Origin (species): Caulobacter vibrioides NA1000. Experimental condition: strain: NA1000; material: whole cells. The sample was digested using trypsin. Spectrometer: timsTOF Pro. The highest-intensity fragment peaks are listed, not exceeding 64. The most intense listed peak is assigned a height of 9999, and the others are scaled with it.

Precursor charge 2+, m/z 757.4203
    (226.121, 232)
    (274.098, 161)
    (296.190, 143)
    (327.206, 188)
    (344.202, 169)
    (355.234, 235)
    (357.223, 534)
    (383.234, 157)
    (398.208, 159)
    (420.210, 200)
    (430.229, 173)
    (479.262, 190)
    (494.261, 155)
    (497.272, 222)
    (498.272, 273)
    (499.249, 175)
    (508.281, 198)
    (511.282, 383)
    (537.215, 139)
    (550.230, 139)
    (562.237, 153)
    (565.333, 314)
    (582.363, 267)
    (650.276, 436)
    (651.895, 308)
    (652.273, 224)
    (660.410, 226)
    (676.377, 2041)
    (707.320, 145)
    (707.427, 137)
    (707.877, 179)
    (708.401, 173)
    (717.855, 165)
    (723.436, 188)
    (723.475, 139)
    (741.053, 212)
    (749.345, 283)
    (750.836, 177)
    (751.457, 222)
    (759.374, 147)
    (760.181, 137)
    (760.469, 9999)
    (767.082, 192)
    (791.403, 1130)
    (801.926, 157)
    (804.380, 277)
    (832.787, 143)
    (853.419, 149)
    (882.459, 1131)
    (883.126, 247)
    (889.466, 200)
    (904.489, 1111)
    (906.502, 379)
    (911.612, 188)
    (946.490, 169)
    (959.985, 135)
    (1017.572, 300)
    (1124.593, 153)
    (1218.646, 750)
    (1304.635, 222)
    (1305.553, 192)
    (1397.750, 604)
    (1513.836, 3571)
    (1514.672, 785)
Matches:
- VPVSNLIDPAYVAR, 99%
PTMs: none
Molecular formula: C69H112N18O20
Monoisotopic mass: 1512.8300 Da
Precursor mass error: -2.6 ppm
Explained intensity: 32%
Bond coverage: 6 of 13
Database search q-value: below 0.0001
Protein's organism: Caulobacter vibrioides
Measured neutral mass: 1512.826 Da
Order taken from the database: V1-V3, S4-N5, P9-A10, Y11-R14
Peaks accounted for:
    (226.121, 232) none
    (274.098, 161) none
    (296.190, 143) none
    (327.206, 188) none
    (344.202, 169) none
    (355.234, 235) none
    (357.223, 534) none
    (383.234, 157) none
    (398.208, 159) none
    (420.210, 200) none
    (430.229, 173) none
    (479.262, 190) b_5-H2O
    (494.261, 155) none
    (497.272, 222) b_5
    (498.272, 273) none
    (499.249, 175) none
    (508.281, 198) y_4
    (511.282, 383) none
    (537.215, 139) none
    (550.230, 139) none
    (562.237, 153) none
    (565.333, 314) none
    (582.363, 267) none
    (650.276, 436) none
    (651.895, 308) none
    (652.273, 224) none
    (660.410, 226) none
    (676.377, 2041) y_6
    (707.320, 145) none
    (707.427, 137) none
    (707.877, 179) none
    (708.401, 173) none
    (717.855, 165) none
    (723.436, 188) b_7
    (723.475, 139) none
    (741.053, 212) none
    (749.345, 283) none
    (750.836, 177) none
    (751.457, 222) none
    (759.374, 147) none
    (760.181, 137) none
    (760.469, 9999) none
    (767.082, 192) none
    (791.403, 1130) y_7
    (801.926, 157) none
    (804.380, 277) none
    (832.787, 143) none
    (853.419, 149) none
    (882.459, 1131) none
    (883.126, 247) none
    (889.466, 200) none
    (904.489, 1111) y_8
    (906.502, 379) none
    (911.612, 188) none
    (946.490, 169) none
    (959.985, 135) none
    (1017.572, 300) y_9
    (1124.593, 153) none
    (1218.646, 750) y_11
    (1304.635, 222) none
    (1305.553, 192) none
    (1397.750, 604) y_13-NH3
    (1513.836, 3571) prec
    (1514.672, 785) none